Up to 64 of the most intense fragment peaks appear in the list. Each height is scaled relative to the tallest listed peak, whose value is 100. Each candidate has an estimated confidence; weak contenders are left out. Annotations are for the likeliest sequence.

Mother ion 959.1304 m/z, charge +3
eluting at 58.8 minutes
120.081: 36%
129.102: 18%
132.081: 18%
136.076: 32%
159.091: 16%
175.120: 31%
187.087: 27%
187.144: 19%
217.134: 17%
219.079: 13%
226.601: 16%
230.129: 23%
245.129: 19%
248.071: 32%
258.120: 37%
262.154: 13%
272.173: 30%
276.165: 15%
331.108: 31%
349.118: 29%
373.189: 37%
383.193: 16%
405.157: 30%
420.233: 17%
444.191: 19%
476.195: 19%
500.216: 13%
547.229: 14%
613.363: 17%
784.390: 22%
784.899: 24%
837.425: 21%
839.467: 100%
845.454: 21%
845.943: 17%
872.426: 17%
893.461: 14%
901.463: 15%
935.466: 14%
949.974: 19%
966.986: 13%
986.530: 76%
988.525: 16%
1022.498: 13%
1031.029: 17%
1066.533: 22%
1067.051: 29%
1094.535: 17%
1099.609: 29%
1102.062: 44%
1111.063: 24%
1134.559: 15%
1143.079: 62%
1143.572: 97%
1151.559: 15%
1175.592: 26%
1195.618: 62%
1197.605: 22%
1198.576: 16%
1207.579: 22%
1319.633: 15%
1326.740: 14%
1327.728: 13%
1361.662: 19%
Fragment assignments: 175.120 y1 +R; 276.165 y2 +T; 893.461 y16^2+; 1094.535 y19^2+ +EC[Carbamidomethyl]I; 1143.079 y20^2+ +P; 1207.579 y21^2+ +E; 248.071 b2 +SC[Carbamidomethyl]; 349.118 b3 +T; 1111.063 y20-CH4SO^2+; 1134.559 y20-NH3^2+; 1175.592 y21-CH4SO^2+; 1198.576 y21-H2O^2+; 331.108 b3-H2O; 444.191 b4-H2O; 1143.572 y20^2+ isotope
Candidate: SC[Carbamidomethyl]TIEPEC[Carbamidomethyl]IIGQHSILM[Oxidation]EGSLVETR (90%)
Formula: C119H199N33O43S3 | Calculated mass: 2874.3562 Da | Explained intensity: 28% | Bond coverage: 8 of 24 | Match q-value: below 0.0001

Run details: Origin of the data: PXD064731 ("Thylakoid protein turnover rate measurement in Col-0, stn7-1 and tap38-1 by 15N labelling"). Organism(s): Arabidopsis thaliana. Sample conditions: strain: Col-0; genotype: wild type; treatment: 15N metabolic labelling. For digestion, trypsin was used. The peptide ions were fragmented by HCD; the mass spectrometer was Orbitrap Exploris 240.